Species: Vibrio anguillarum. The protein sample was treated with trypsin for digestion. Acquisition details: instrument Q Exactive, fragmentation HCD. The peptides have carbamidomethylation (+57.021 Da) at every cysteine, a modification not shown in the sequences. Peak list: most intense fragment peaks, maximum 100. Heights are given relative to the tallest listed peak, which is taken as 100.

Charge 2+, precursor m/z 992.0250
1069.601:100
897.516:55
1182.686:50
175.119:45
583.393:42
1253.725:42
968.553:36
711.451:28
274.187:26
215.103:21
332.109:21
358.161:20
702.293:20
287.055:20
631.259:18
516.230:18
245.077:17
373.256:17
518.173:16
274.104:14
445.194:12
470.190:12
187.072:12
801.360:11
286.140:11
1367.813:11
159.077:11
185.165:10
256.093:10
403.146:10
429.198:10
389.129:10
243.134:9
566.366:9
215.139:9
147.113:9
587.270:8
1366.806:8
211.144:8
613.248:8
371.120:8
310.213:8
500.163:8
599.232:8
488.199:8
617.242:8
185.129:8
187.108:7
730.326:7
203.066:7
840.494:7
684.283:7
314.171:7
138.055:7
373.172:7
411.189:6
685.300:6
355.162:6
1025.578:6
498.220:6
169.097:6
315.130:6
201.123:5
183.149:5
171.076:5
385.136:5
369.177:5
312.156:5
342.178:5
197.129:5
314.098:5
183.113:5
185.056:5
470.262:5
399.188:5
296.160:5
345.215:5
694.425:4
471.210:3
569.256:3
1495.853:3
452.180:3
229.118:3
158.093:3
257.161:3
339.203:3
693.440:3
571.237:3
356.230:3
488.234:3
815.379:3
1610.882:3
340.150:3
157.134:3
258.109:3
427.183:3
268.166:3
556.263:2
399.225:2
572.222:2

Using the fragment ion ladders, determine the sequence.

The precursor is at m/z 992.0250, its charge is 2+, and its neutral mass is 1982.035 Da.

y series, C-terminal end first, starting from the mass of water plus a proton (19.018):
y1 175.119: +156.101 = R
y2 274.187: +99.068 = V
y3 373.256: +99.069 = V
y5 583.393: +210.137 = possibly L/I + P
y6 711.451: +128.058 = Q
y7 840.494: +129.043 = E
y8 897.516: +57.022 = G
y9 968.553: +71.037 = A
y10 1069.601: +101.048 = T
y11 1182.686: +113.085 = L/I
y12 1253.725: +71.039 = A
y13 1366.806: +113.081 = L/I
y14 1495.853: +129.047 = E
y15 1610.882: +115.029 = D
The gap from the last y ion to the whole peptide (MH+) is 372.16, which corresponds to tentatively W + W

b-ion series, N-terminus onward, starting at 1.007 (a proton):
b2 215.103: +214.096 = possibly D + V
b3 286.140: +71.037 = A
b4 373.172: +87.032 = S
b5 488.199: +115.027 = D
b6 617.242: +129.043 = E
b7 730.326: +113.084 = L/I
b8 801.360: +71.034 = A

These singly charged ions give only part of the sequence: [214.096 Da]ASDELALTAGEQ[210.137 Da]VVR. L stands for leucine or isoleucine, which have the same mass.

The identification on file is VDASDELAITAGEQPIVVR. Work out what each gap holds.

The gap of 214.096 is VD, calculated 214.095.
The gap of 210.137 is PI, calculated 210.137.
The whole peptide comes to 1982.032 Da, against 1982.035 measured.

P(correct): 0.99
Fragment matches:
- int(LA-CO), 157.13
- y1-NH3, 158.09
- int(AS), 159.08
- y1, 175.12
- int(PI-CO), 183.15
- int(SD-H2O), 185.06
- int(LA), 185.13
- int(DA), 187.07
- a2, 187.11
- int(IT-H2O), 197.13
- int(SD), 203.07
- int(PI), 211.14
- b2, 215.10
- int(IT), 215.14
- int(EL), 243.13
- int(DE), 245.08
- int(DAS-H2O), 256.09
- y2-NH3, 257.16
- int(EQ), 258.11
- int(DAS), 274.10
- y2, 274.19
- b3, 286.14
- int(ELA-H2O), 296.16
- int(PIV), 310.21
- int(SDE-H2O), 314.10
- int(ELA), 314.17
- int(GEQ), 315.13
- int(SDE), 332.11
- int(QPI), 339.20
- int(DEL-H2O), 340.15
- b4-H2O, 355.16
- y3-NH3, 356.23
- int(DEL), 358.16
- b4, 373.17
- y3, 373.26
- int(DASD), 389.13
- int(ASDE), 403.15
- int(DELA), 429.20
- int(SDEL), 445.19
- b5-H2O, 470.19
- b5, 488.20
- y5-NH3, 566.37
- y5, 583.39
- b6-H2O, 599.23
- b6, 617.24
- y6-NH3, 694.43
- y6, 711.45
- b7, 730.33
- b8, 801.36
- y7, 840.49
- y8, 897.52
- y9, 968.55
- y10, 1069.60
- y11, 1182.69
- y12, 1253.73
- y13, 1366.81
- y13 isotope, 1367.81
- y14, 1495.85
- y15, 1610.88